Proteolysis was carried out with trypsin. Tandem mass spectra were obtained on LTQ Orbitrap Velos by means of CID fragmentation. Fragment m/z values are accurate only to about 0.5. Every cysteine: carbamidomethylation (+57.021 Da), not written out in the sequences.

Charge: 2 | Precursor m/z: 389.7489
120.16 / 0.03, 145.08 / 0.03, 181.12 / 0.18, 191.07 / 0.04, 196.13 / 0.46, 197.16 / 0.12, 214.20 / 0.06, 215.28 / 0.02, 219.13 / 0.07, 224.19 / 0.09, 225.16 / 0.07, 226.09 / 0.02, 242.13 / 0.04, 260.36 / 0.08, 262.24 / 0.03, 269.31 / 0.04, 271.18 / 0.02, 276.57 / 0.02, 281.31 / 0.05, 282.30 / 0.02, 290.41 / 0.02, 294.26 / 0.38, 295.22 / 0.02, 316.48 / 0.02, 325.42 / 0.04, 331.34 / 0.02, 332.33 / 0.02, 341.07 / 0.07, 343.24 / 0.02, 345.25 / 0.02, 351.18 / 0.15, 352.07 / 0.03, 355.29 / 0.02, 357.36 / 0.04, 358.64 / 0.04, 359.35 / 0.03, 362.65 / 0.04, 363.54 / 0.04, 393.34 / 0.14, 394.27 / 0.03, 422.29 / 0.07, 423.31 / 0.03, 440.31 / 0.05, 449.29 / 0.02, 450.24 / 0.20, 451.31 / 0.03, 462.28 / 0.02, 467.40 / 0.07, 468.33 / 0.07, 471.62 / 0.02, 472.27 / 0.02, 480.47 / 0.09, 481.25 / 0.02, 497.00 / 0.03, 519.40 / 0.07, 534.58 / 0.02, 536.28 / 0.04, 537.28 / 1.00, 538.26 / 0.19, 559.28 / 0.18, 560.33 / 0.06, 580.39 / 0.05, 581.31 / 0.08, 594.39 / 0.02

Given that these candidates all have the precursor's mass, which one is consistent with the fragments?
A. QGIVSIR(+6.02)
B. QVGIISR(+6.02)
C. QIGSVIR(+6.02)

QIGSVIR(+6.02), option C. b and y ions matched in the spectrum: 4 for A, 3 for B and 8 for C.

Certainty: very strong
Marked peaks:
181.12 y1
294.26 y2
393.34 y3
480.47 y4
537.28 y5
242.13 b2
519.40 y5-H2O
260.36 y5-H2O^2+
224.19 b2-H2O
468.33 b5-NH3
580.39 b6-H2O
214.20 a2
271.18 a3
394.27 y3 13C
538.26 y5 13C